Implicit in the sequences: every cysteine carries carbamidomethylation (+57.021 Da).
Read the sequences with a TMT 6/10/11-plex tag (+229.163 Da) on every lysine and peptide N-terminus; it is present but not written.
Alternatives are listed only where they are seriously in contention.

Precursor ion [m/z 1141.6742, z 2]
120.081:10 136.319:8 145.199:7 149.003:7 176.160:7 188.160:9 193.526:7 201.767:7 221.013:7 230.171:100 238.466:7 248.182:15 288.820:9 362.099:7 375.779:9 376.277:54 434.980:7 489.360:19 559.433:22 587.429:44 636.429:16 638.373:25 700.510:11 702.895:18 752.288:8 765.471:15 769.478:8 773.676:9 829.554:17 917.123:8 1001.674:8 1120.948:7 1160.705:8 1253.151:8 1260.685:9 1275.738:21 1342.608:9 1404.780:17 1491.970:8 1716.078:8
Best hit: KIESLMDEIEFLK, near certain, 99%
Modifications: only the fixed ones; Chemical formula: C96[13C]12H179N18[15N]3O29S; Calculated mass: 2281.3212 Da; Intensity explained: 66%; Backbone bonds with an ion: 10 of 12; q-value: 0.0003; Species: Mus musculus; Measured neutral mass: 2281.334 Da
Matched peaks:
- 120.081: immonium F
- 230.171: intact tag
- 376.277: y_1
- 489.360: y_2
- 559.433: a_1
- 587.429: b_1
- 636.429: y_3
- 638.373: b_7^2+
- 700.510: b_2
- 702.895: b_8^2+
- 765.471: y_4
- 829.554: b_3
- 1160.705: b_6
- 1275.738: b_7
- 1404.780: b_8

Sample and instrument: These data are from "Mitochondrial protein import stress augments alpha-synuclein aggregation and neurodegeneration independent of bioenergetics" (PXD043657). The sample was obtained from Mus musculus. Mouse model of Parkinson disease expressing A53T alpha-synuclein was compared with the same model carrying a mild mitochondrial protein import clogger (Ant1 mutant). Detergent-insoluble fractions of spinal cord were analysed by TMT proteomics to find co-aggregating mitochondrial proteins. Protease: trypsin. Note that the instrument was Orbitrap Fusion Lumos.